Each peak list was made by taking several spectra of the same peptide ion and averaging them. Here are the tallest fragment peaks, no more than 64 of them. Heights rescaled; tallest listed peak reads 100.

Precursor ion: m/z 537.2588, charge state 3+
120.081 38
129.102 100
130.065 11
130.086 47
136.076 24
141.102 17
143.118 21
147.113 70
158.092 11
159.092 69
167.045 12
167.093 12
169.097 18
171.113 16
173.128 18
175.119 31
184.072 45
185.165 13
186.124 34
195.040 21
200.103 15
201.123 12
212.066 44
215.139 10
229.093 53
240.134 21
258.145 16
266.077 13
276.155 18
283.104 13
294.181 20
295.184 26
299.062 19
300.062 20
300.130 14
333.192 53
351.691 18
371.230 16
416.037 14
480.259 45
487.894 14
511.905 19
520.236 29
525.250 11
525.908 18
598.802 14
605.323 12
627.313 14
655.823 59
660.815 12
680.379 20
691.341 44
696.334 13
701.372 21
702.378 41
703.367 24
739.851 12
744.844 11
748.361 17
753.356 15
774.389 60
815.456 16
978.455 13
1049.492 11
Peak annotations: {"147.113": "y1+ +K", "333.192": "y2+ +W", "480.259": "y3+ +F", "680.379": "y5+ +SL", "598.802": "y9++", "627.313": "y10++ +G", "655.823": "y11++ +G", "691.341": "y12++ +A", "748.361": "y13++ +N", "229.093": "b2+ +NN", "300.130": "b3+ +A", "129.102": "y1-H2O+", "130.086": "y1-NH3+", "739.851": "y13-NH3++", "212.066": "b2-NH3+", "283.104": "b3-NH3+", "120.081": "Imm-F", "159.092": "Imm-W"}
Proposed peptides:
- NNAGGHANH[Carbamidomethyl]SLFWK: possible, 55%
- NNAGGH[Carbamidomethyl]ANHSLFWK: possible, 40%
Organism: Escherichia coli

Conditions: Species of origin: Escherichia coli. The fragmentation method was HCD.